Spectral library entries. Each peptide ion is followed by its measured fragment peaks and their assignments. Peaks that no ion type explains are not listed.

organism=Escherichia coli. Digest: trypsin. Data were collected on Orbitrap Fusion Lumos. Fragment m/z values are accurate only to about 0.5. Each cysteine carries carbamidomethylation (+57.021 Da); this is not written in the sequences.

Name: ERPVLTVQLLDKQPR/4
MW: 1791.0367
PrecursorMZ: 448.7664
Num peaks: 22
157.1 38 y_1-H2O
175.1 47 y_1
201.1 22 y_3^2
268.1 26 b_2-H2O
269.1 36 b_2-NH3
272.2 57 y_2
286.1 53 b_2
333.2 20 y_8^3
383.3 21 b_3
400.2 35 y_3
464.3 19 b_4-H2O
482.2 100 b_4
483.3 29 b_4 M+1
490.3 26 y_8-H2O^2
528.3 79 y_4
529.3 20 y_4 M+1
567.3 25 a_5
595.3 35 b_5
643.4 55 y_5
756.4 53 y_6
757.3 32 y_6 M+1
869.5 43 y_7
ID confidence: 99%

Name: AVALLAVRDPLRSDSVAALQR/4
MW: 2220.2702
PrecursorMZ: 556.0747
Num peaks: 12
157.1 32 y_1-H2O
171.1 50 b_2
175.1 86 y_1
242.1 42 b_3
303.2 61 y_2
416.3 41 y_3
487.3 41 y_4
558.2 52 y_5
656.9 85 y_12^2
684.7 42 y_19^3
739.5 100 b_14^2
909.5 35 b_9
ID confidence: 99%

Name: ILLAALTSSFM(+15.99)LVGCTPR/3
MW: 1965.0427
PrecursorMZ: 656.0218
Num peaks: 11
157.0 19 y_1-H2O
175.0 38 y_1
187.1 100 y_3^2
199.1 23 a_2
227.2 16 b_2
340.1 24 b_3
345.2 27 y_6^2
482.1 22 b_5
590.2 22 y_5
686.3 21 y_12^2
1096.5 19 y_9
ID confidence: 85%